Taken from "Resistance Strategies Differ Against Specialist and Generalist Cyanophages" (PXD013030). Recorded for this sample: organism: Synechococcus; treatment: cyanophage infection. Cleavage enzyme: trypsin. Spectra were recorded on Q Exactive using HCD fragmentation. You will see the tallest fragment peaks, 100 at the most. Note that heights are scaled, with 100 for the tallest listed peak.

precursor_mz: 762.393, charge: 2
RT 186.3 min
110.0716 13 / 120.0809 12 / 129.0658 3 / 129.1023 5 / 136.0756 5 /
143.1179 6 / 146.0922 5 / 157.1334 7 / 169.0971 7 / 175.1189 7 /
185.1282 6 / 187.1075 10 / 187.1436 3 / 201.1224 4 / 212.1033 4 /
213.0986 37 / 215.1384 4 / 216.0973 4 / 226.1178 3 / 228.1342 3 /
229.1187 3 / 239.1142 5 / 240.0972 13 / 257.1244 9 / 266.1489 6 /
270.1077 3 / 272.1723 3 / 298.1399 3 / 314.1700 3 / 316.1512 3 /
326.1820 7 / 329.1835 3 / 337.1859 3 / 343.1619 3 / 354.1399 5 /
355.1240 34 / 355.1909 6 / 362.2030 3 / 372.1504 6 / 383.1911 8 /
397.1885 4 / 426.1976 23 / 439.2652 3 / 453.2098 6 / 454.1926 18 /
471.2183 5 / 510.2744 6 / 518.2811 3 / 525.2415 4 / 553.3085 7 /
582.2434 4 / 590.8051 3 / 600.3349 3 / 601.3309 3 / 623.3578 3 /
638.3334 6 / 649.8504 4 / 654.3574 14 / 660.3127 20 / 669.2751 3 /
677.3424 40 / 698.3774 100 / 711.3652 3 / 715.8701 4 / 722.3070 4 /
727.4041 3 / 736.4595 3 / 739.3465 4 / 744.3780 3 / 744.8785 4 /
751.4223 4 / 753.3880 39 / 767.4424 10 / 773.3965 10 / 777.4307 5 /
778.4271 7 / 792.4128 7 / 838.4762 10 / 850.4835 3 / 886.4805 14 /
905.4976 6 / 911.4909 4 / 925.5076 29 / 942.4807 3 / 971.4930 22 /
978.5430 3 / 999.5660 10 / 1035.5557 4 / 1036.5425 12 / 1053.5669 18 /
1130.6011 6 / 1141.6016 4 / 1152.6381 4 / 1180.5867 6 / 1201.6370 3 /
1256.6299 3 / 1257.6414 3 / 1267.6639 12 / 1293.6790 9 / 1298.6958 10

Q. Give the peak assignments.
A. 753.3880 [precursor-H2O++], 213.0986 [y_2+], 355.1240 [b_3-NH3+], 925.5076 [y_9+], 454.1926 [b_4-NH3+], 1053.5669 [y_10+], 654.3574 [y_6+], 110.0716 [Imm-H], 240.0972 [b_2-NH3+], 1036.5425 [y_10-NH3+], 1267.6639 [y_12+], 767.4424 [y_7+], 838.4762 [y_8+], 1293.6790 [b_12-H2O+], 257.1244 [b_2+], 326.1820 [y_3+], 553.3085 [y_5+], 157.1334 [AL-CO internal], 372.1504 [b_3+], 185.1282 [AL internal], 1180.5867 [b_11-H2O+], 453.2098 [b_4-H2O+], 471.2183 [b_4+], 354.1399 [b_3-H2O+], 239.1142 [b_2-H2O+], 1152.6381 [y_11+], 715.8701 [b_13-H2O++], 216.0973 [QS internal], 582.2434 [b_5-NH3+], 215.1384 [LT internal], 1035.5557 [y_10-H2O+], 669.2751 [b_6-NH3+], 343.1619 [QDV internal], 518.2811 [y_10-H2O++], 187.1436 [LT-CO internal], 228.1342 [VQ internal], 439.2652 [y_4+], 329.1835 [LTN internal]

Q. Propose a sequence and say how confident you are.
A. QQDVQSALTNLIHG 0.99

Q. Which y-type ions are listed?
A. y2, y3, y4, y5, y6, y7, y8, y9, y10, y11 and y12.